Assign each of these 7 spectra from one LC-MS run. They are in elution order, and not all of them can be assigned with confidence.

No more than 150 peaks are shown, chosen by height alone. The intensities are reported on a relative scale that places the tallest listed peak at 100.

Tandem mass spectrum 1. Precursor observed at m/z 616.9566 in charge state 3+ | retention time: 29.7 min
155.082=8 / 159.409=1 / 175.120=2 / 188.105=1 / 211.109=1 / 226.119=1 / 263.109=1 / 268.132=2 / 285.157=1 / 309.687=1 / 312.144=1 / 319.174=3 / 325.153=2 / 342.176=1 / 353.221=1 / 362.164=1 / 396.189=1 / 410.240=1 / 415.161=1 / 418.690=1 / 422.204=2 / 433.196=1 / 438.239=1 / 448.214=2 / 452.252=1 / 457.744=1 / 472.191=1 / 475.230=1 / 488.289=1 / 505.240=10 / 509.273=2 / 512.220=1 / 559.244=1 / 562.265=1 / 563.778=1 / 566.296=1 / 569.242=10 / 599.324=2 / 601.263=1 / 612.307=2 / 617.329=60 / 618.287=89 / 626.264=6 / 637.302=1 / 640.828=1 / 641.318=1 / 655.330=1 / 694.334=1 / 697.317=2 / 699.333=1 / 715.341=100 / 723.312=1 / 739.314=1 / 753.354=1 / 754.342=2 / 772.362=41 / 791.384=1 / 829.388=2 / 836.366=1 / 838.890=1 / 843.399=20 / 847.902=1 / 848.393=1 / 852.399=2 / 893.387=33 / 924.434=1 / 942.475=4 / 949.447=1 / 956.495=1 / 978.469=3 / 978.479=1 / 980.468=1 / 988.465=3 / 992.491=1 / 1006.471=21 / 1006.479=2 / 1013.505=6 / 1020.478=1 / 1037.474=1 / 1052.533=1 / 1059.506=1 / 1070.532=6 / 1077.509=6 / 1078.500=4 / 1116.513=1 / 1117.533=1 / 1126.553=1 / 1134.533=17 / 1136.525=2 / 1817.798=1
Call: GPP[+15.9949]GPM[+15.9949]GPP[+15.9949]GLAGPP[+15.9949]GESGR
ID confidence: 0.55
Also possible: GPP[+15.9949]GP[+15.9949]MGPP[+15.9949]GLAGPP[+15.9949]GESGR - 0.20
Peak labels (top candidate): 155.082 -> b2, 175.120 -> y1, 211.109 -> internal-PP[+15.9949], 226.119 -> internal-AGP, 268.132 -> b3, 319.174 -> y3, 325.153 -> b4, 422.204 -> b5, 448.214 -> y4, 452.252 -> internal-PP[+15.9949]GLA, 472.191 -> internal-P[+15.9949]GPM[+15.9949]G, 505.240 -> y5, 509.273 -> internal-PP[+15.9949]GLAG, 512.220 -> internal-PP[+15.9949]GPM[+15.9949], 562.265 -> b7-CH4SO, 563.778 -> y12^2, 569.242 -> b6, 601.263 -> y6-NH3, 612.307 -> y13^2, 626.264 -> b7, 715.341 -> y7, 723.312 -> b8, 772.362 -> y8, 829.388 -> b10-CH4SO, 836.366 -> b9, 838.890 -> y18-H2O^2, 843.399 -> y9, 847.902 -> y18^2, 893.387 -> b10, 942.475 -> b11-CH4SO, 978.479 -> a11, 988.465 -> b11-H2O, 1006.471 -> b11, 1013.505 -> y11, 1059.506 -> b12-H2O, 1070.532 -> b13-CH4SO, 1077.509 -> b12, 1116.513 -> b13-H2O, 1126.553 -> y12, 1134.533 -> b13

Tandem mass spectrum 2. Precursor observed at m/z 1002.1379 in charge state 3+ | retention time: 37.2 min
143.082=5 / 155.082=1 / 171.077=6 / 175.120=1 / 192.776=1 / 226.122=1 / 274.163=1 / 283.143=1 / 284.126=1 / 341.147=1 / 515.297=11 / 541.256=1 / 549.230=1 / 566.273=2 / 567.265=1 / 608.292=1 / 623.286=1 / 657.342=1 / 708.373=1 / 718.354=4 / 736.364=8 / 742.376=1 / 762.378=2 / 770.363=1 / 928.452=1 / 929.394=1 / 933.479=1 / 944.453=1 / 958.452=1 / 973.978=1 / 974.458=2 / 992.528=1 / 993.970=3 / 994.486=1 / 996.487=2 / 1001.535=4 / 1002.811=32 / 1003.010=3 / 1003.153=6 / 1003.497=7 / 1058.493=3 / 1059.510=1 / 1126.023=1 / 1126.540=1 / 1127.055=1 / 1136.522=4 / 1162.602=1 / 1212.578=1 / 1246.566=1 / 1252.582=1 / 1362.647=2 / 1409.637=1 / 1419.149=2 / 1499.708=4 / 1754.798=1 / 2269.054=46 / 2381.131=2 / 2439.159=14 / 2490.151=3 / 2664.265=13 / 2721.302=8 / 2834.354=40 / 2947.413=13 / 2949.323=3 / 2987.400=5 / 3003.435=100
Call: GP[+15.9949]P[+15.9949]GPQGLP[+15.9949]GLAGTAGEP[+15.9949]GRDGNP[+15.9949]GSDGLP[+15.9949]GR
ID confidence: 0.35
Also possible: none close
Peak labels: 143.082 -> a2, 155.082 -> internal-GP, 171.077 -> b2, 175.120 -> y1, 226.122 -> internal-PQ, 283.143 -> internal-GPQ, 284.126 -> b3, 341.147 -> b4, 515.297 -> y5, 549.230 -> b6-NH3, 623.286 -> b7, 708.373 -> a8, 718.354 -> b8-H2O, 736.364 -> b8, 973.978 -> b21^2, 993.970 -> b22-NH3^2, 1058.493 -> y11, 1059.510 -> b23^2, 1126.023 -> y24-H2O^2, 1499.708 -> y15, 2269.054 -> y24, 2439.159 -> y26, 2490.151 -> b27, 2664.265 -> y28, 2721.302 -> y29, 2834.354 -> y30, 2947.413 -> y31

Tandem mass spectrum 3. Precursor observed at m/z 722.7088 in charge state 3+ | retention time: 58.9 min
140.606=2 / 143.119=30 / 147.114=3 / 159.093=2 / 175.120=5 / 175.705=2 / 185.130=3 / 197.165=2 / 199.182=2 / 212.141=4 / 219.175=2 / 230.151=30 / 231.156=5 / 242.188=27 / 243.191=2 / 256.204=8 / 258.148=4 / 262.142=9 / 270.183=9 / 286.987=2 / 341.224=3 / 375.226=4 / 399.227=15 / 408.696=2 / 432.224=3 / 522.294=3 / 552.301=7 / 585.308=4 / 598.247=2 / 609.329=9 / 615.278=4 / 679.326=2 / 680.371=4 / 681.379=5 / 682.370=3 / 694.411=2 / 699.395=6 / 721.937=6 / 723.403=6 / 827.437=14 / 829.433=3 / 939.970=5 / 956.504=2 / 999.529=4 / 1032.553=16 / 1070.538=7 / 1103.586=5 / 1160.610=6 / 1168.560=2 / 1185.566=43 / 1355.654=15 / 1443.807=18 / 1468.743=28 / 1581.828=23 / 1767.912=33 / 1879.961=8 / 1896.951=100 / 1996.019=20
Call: [+57.0215]-LVEWIIVQC[+57.0215]GPDVGRPDR
ID confidence: 0.40
Also possible: none close
Peak labels: 143.119 -> a1, 159.093 -> immonium W, 175.120 -> y1, 242.188 -> a2, 243.191 -> a2 M+1, 270.183 -> b2, 341.224 -> internal-IVQ, 399.227 -> b3, 585.308 -> b4, 681.379 -> y6-H2O, 682.370 -> y6-NH3, 699.395 -> y6, 939.970 -> y16-H2O^2, 1355.654 -> y12, 1468.743 -> y13, 1581.828 -> y14, 1767.912 -> y15, 1896.951 -> y16, 1996.019 -> y17

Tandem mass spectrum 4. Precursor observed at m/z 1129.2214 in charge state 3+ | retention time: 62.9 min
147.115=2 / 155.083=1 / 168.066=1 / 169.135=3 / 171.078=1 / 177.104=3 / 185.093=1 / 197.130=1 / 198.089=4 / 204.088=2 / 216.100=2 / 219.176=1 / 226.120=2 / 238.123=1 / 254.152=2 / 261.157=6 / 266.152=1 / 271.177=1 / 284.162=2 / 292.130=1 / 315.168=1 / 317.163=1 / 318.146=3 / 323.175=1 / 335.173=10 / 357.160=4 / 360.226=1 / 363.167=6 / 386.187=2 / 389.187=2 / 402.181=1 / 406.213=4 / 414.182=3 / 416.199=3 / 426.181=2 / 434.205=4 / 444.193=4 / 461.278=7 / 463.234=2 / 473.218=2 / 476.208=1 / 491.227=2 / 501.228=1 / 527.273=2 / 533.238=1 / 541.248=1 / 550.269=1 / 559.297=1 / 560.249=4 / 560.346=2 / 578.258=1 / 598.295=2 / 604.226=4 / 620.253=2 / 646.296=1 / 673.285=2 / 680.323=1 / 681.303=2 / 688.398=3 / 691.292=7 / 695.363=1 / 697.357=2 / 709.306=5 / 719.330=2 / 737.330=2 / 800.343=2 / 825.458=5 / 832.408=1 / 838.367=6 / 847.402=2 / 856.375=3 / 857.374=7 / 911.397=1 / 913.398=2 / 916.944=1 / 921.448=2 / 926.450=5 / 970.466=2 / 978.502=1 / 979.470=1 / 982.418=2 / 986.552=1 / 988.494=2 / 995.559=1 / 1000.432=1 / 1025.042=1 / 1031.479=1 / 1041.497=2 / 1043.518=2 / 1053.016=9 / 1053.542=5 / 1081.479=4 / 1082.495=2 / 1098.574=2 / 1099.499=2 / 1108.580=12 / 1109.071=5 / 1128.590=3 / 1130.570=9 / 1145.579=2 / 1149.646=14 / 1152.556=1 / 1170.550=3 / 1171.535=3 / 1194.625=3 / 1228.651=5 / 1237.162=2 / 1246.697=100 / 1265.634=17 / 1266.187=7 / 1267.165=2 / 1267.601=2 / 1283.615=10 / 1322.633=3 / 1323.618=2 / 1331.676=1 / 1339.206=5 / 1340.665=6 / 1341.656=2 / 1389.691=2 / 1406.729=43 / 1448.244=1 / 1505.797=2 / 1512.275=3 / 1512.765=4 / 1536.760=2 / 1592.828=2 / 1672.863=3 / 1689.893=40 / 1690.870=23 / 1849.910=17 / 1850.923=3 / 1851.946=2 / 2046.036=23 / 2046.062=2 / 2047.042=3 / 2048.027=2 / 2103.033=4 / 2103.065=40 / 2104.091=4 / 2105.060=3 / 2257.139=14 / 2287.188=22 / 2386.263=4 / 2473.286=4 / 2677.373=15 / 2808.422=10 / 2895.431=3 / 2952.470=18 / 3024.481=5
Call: ASGFAGSMFGSVALGS[-18.0106]VC[+57.0215]PSLC[+57.0215]PPGGIHQVTINK
ID confidence: 0.15
Also possible: ASGFAGSMFGSVALGSVC[+57.0215]PS[-18.0106]LC[+57.0215]PPGGIHQVTINK - 0.15; ASGFAGSMFGSVALGSVC[+57.0215]PSLC[+57.0215]PPGGIHQVT[-18.0106]INK - 0.10
Peak labels (top candidate): 147.115 -> y1, 198.089 -> b3-H2O, 216.100 -> b3, 226.120 -> internal-GS[-18.0106]V, 261.157 -> y2, 292.130 -> internal-SGF, 315.168 -> internal-GSVA, 335.173 -> a4, 357.160 -> internal-VC[+57.0215]P, 363.167 -> b4, 406.213 -> a5, 416.199 -> b5-H2O, 426.181 -> internal-S[-18.0106]VC[+57.0215]P, 434.205 -> b5, 444.193 -> internal-VC[+57.0215]PS, 463.234 -> a6, 473.218 -> b6-H2O, 491.227 -> b6, 550.269 -> a7, 560.249 -> b7-H2O, 578.258 -> b7, 681.303 -> a8, 691.292 -> b8-H2O, 709.306 -> b8, 838.367 -> b9-H2O, 856.375 -> b9, 913.398 -> b10, 982.418 -> b11-H2O, 1000.432 -> b11, 1043.518 -> y20-NH3^2, 1081.479 -> b12-H2O, 1099.499 -> b12, 1108.580 -> y21^2, 1170.550 -> b13, 1228.651 -> y24-NH3^2, 1237.162 -> y24^2, 1265.634 -> y25^2, 1283.615 -> b14, 1322.633 -> b15-H2O, 1339.206 -> y26^2, 1340.665 -> b15, 1448.244 -> y28^2, 1512.275 -> y30^2, 1512.765 -> y30^2 M+1, 2046.036 -> y19, 2047.042 -> y19 M+1, 2103.033 -> y20, 2287.188 -> y22, 2386.263 -> y23, 2473.286 -> y24, 2677.373 -> y26, 2808.422 -> y27, 2895.431 -> y28, 2952.470 -> y29

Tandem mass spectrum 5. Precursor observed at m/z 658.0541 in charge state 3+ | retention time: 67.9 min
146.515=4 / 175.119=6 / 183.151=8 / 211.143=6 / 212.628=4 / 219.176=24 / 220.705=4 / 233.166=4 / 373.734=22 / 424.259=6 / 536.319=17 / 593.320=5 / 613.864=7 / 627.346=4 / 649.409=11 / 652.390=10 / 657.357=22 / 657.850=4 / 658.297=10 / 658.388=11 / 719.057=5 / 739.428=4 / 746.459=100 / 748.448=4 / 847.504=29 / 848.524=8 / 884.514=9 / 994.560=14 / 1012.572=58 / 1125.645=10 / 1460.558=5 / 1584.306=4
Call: E[+14.0157]AVLK[+14.0157]LSDAGITPLFLTR
ID confidence: 0.20
Also possible: EAVLK[+14.0157]LSD[+14.0157]AGITPLFLTR - 0.15
Peak labels (top candidate): 175.119 -> y1, 183.151 -> internal-PL-CO, 211.143 -> internal-PL, 373.734 -> y6^2, 424.259 -> y7^2, 536.319 -> y4, 613.864 -> b12^2, 649.409 -> y5, 652.390 -> precursor-NH3^3, 746.459 -> y6, 847.504 -> y7, 884.514 -> b8, 994.560 -> b10-H2O, 1012.572 -> b10, 1125.645 -> b11

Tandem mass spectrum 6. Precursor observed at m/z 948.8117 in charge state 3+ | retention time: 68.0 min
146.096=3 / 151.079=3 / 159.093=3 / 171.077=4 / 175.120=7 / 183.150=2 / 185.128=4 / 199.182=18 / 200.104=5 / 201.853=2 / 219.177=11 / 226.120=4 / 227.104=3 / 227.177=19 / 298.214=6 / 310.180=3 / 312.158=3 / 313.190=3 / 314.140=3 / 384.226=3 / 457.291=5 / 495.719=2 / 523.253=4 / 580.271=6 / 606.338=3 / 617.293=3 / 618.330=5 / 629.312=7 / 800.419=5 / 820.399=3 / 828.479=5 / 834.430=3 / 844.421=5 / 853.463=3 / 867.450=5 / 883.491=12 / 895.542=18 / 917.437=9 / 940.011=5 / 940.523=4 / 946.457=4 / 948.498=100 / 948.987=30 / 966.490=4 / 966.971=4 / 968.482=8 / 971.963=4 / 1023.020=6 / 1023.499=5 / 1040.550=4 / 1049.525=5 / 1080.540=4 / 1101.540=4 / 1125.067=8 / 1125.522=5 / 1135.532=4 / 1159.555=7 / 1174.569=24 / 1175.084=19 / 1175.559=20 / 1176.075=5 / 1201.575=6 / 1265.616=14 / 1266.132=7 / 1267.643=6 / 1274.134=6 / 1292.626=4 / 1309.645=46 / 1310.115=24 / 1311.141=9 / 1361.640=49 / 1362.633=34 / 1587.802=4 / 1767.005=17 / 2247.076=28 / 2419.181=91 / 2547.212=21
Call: no confident match

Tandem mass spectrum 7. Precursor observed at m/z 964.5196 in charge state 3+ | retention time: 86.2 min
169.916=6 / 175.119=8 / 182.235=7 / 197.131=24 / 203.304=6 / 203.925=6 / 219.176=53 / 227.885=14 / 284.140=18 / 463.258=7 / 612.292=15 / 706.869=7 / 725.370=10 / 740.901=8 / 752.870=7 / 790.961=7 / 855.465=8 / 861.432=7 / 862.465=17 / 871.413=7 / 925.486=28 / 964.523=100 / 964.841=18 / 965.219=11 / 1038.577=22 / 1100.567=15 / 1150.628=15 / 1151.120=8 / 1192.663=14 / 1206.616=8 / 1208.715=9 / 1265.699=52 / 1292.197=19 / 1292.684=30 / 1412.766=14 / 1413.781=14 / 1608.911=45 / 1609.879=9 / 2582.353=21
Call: VPIPWVSGTSASTPVFGGILSLINEH[+57.0215]R
ID confidence: 0.35
Also possible: none close
Peak labels: 175.119 -> y1, 197.131 -> b2, 284.140 -> internal-PW, 612.292 -> y4, 725.370 -> y5, 855.465 -> y15^2, 925.486 -> y7, 964.523 -> precursor^3, 1038.577 -> y8, 1100.567 -> y21^2, 1265.699 -> y11, 1412.766 -> y12, 1413.781 -> y12 M+1, 1608.911 -> y14, 2582.353 -> y24

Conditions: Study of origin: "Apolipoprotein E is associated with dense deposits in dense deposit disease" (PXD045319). Sample origin: Homo sapiens. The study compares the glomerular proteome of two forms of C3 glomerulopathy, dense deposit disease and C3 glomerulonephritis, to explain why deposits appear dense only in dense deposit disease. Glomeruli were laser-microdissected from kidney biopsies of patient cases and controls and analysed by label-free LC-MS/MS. Recorded for this sample: material: laser-microdissected glomeruli (FFPE kidney biopsy); clinical group: dense deposit disease. Digestion protease: trypsin.